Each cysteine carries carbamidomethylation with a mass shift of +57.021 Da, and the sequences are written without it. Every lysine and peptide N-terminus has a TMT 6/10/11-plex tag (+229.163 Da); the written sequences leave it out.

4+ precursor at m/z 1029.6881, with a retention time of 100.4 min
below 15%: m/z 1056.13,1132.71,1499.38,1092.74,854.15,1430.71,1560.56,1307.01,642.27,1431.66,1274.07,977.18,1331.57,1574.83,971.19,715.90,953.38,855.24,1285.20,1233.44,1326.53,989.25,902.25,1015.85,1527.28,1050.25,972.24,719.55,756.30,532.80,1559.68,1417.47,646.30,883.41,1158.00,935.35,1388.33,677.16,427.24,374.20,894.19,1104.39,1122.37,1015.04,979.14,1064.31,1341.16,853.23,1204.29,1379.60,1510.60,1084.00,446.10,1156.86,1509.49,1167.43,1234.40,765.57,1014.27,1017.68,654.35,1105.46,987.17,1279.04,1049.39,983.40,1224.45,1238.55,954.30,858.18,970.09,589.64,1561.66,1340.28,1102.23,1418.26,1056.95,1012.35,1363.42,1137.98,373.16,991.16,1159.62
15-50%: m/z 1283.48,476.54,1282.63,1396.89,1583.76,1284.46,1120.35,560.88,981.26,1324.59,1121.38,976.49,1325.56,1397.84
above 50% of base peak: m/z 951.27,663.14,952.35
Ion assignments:
373.16 y3 +PTR
854.15 y7
951.27 y8 +P
476.54 y8 2+
1064.31 y9 +I
1324.59 y11 +PY
663.14 y11 2+
1092.74 y19 2+
1156.86 y20 2+ +E
1279.04 y22 2+ +DE
677.16 b4
935.35 b6 +EE
1049.39 b7 +N
1120.35 b8 +A
560.88 b8 2+
1283.48 b9 +Y
642.27 b9 2+
1430.71 b10 +F
715.90 b10 2+
1559.68 b11 +E
1132.71 b17 2+
1282.63 b20 2+ +SNV
1396.89 b22 2+ +DL
756.30 y7-H3PO4
853.23 y8-H3PO4
952.35 y8 iso1
1121.38 b8 iso1
1284.46 b9 iso1
1325.56 y11 iso1
1431.66 b10 iso1
Leading candidate: ANFDEENAYFEDEEEDSSNVDLPYIPAENS[+79.9663]PTR
Confidence in the match: high, 90%
Close rivals: ANFDEENAYFEDEEEDSSNVDLPYIPAENSPT[+79.9663]R [very low, 10%]
PTMs: phosphorylation on S30
Monoisotopic mass: 4114.7320 Da
Error: -2.1 ppm
Cleavages seen: 16 of 32
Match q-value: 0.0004
From protein: ATP-dependent RNA helicase DDX42 (DDX42, Q86XP3)
Location: 67-99
Measured neutral mass: 4114.723 Da
Residues the ladder does not order: A1-D4, D12-E13, E15-S17, S18-V20, D21-L22, P23-Y24, A27-S30, P31-R33

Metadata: Sample: Homo sapiens. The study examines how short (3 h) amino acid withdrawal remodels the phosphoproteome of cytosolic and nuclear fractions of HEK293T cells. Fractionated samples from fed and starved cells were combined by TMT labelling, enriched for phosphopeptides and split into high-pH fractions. Recorded for this sample: strain: HEK293T; material: cells; extract: phosphopeptide enrichment (Fe-NTA); fraction: 3. The proteins had been digested by trypsin. Recorded with CID fragmentation (instrument: Orbitrap Fusion Lumos). Low-resolution MS/MS; allow 0.5 m/z on fragment masses.